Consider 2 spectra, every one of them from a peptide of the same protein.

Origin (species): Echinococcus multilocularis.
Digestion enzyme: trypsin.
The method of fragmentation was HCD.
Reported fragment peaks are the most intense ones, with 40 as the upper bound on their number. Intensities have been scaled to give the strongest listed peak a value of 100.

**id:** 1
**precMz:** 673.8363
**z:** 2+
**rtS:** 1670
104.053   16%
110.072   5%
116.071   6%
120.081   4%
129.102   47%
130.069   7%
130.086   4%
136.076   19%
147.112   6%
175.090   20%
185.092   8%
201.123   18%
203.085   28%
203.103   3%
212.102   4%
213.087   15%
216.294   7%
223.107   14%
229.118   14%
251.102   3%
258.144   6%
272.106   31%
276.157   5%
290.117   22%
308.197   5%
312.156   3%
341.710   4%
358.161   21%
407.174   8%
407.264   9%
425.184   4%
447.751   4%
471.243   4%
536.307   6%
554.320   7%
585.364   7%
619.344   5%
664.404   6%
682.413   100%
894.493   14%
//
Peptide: MASYPDPPLVEK
Assignment confidence: 0.99
Other contenders: none
Peak assignments:
104.053 → Imm-M
129.102 → y1-H2O
130.086 → y1-NH3
136.076 → Imm-Y
147.112 → y1
175.090 → a2
185.092 → int. PD-CO
201.123 → int. VE-CO
203.085 → b2
213.087 → int. PD
223.107 → int. SY-CO
229.118 → int. VE
251.102 → int. SY
258.144 → y2-H2O
272.106 → b3-H2O
276.157 → y2
290.117 → b3
308.197 → int. PPL
341.710 → y6++
407.264 → int. PPLV
447.751 → y8++
536.307 → int. PPLVE
585.364 → y5
619.344 → int. PDPPLV
664.404 → y6-H2O
682.413 → y6
894.493 → y8

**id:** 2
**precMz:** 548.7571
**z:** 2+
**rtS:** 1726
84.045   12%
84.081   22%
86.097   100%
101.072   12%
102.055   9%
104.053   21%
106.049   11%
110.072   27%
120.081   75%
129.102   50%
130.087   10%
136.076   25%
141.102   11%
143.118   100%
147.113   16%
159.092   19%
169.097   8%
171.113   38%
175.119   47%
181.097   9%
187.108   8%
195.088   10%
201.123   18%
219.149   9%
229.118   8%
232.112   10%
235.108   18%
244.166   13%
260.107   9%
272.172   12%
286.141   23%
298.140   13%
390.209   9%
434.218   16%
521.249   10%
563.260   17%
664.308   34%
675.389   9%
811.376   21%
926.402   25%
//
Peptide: GLDFTEMQR
Assignment confidence: 0.99
Other contenders: none
Peak assignments:
84.045 → Imm-E-H2O
86.097 → Imm-L/I
101.072 → Imm-Q
102.055 → Imm-E
104.053 → Imm-M
120.081 → Imm-F
143.118 → a2
171.113 → b2
175.119 → y1
201.123 → int. LD-CO
229.118 → int. LD
232.112 → int. MQ-CO
260.107 → int. MQ
286.141 → b3
434.218 → y3
563.260 → y4
664.308 → y5
811.376 → y6
926.402 → y7

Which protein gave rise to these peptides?
Malic enzyme (EmuJ_001145700, A0A068YNF1).

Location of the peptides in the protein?
GLDFTEMQR (89-97), MASYPDPPLVEK (628-639).

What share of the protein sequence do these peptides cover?
Coverage by residue: 21 of 643 (3%).